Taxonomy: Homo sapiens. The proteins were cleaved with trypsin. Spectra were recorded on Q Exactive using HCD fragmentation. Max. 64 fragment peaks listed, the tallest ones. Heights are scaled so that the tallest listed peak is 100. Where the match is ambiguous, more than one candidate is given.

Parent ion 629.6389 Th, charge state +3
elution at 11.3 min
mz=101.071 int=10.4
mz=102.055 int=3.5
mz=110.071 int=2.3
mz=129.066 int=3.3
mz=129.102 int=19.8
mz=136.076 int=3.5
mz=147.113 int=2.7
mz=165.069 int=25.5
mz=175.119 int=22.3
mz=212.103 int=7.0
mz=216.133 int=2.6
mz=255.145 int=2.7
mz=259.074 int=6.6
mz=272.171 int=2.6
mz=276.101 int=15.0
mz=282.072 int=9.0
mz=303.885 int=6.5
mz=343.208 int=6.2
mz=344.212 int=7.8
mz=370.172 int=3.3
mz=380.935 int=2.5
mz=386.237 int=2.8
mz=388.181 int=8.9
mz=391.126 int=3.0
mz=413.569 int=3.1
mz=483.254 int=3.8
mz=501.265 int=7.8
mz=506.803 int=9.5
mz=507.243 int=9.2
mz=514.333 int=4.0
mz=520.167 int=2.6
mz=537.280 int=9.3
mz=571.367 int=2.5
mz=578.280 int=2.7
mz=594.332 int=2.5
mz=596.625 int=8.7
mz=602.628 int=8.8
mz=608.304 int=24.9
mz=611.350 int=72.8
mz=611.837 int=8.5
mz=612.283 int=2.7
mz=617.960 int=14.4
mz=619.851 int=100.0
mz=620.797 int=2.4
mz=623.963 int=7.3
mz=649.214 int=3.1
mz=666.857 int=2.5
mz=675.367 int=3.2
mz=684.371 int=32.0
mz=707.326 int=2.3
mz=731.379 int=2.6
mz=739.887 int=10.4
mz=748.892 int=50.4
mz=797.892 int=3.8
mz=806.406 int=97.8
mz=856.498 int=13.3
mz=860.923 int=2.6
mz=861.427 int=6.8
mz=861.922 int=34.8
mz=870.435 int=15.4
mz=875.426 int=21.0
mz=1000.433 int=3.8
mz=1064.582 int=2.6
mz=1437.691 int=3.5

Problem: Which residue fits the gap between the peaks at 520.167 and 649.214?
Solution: Gap of 129.047 observed, consistent with residue mass 129.043 for glutamate (E).

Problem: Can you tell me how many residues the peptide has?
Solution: 16 residues long.

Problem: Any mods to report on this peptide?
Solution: Yes, report oxidation on M1.

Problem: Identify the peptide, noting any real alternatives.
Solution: M[+15.9949]QDEEPERPTGAQVKR, near certain, 99%

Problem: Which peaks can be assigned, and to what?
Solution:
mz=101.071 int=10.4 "imm Q"
mz=102.055 int=3.5 "imm E"
mz=110.071 int=2.3 "unassigned"
mz=129.066 int=3.3 "GA internal"
mz=129.102 int=19.8 "unassigned"
mz=136.076 int=3.5 "unassigned"
mz=147.113 int=2.7 "unassigned"
mz=165.069 int=25.5 "unassigned"
mz=175.119 int=22.3 "y1"
mz=212.103 int=7.0 "b2-64"
mz=216.133 int=2.6 "unassigned"
mz=255.145 int=2.7 "unassigned"
mz=259.074 int=6.6 "b2-17"
mz=272.171 int=2.6 "unassigned"
mz=276.101 int=15.0 "b2"
mz=282.072 int=9.0 "unassigned"
mz=303.885 int=6.5 "unassigned"
mz=343.208 int=6.2 "unassigned"
mz=344.212 int=7.8 "unassigned"
mz=370.172 int=3.3 "unassigned"
mz=380.935 int=2.5 "unassigned"
mz=386.237 int=2.8 "unassigned"
mz=388.181 int=8.9 "unassigned"
mz=391.126 int=3.0 "b3"
mz=413.569 int=3.1 "unassigned"
mz=483.254 int=3.8 "unassigned"
mz=501.265 int=7.8 "unassigned"
mz=506.803 int=9.5 "y9(2+)"
mz=507.243 int=9.2 "unassigned"
mz=514.333 int=4.0 "unassigned"
mz=520.167 int=2.6 "b4"
mz=537.280 int=9.3 "unassigned"
mz=571.367 int=2.5 "unassigned"
mz=578.280 int=2.7 "unassigned"
mz=594.332 int=2.5 "unassigned"
mz=596.625 int=8.7 "unassigned"
mz=602.628 int=8.8 "unassigned"
mz=608.304 int=24.9 "parent-64(3+)"
mz=611.350 int=72.8 "unassigned"
mz=611.837 int=8.5 "unassigned"
mz=612.283 int=2.7 "unassigned"
mz=617.960 int=14.4 "unassigned"
mz=619.851 int=100.0 "y11(2+)"
mz=620.797 int=2.4 "unassigned"
mz=623.963 int=7.3 "parent-17(3+)"
mz=649.214 int=3.1 "b5"
mz=666.857 int=2.5 "unassigned"
mz=675.367 int=3.2 "y12-18(2+)"
mz=684.371 int=32.0 "y12(2+)"
mz=707.326 int=2.3 "unassigned"
mz=731.379 int=2.6 "unassigned"
mz=739.887 int=10.4 "y13-18(2+)"
mz=748.892 int=50.4 "y13(2+)"
mz=797.892 int=3.8 "y14-17(2+)"
mz=806.406 int=97.8 "y14(2+)"
mz=856.498 int=13.3 "y8"
mz=860.923 int=2.6 "unassigned"
mz=861.427 int=6.8 "y15-18(2+)"
mz=861.922 int=34.8 "y15-17(2+)"
mz=870.435 int=15.4 "y15(2+)"
mz=875.426 int=21.0 "unassigned"
mz=1000.433 int=3.8 "unassigned"
mz=1064.582 int=2.6 "unassigned"
mz=1437.691 int=3.5 "unassigned"

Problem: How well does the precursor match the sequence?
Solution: Referenced to the computed m/z of 629.6390, the error is -0.2 ppm.

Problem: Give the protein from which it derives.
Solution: Actin filament-associated protein 1-like 1 (AFAP1L1, Q8TED9), residues 565 to 580.

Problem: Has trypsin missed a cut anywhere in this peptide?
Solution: Yes; the enzyme missed 1, after K15.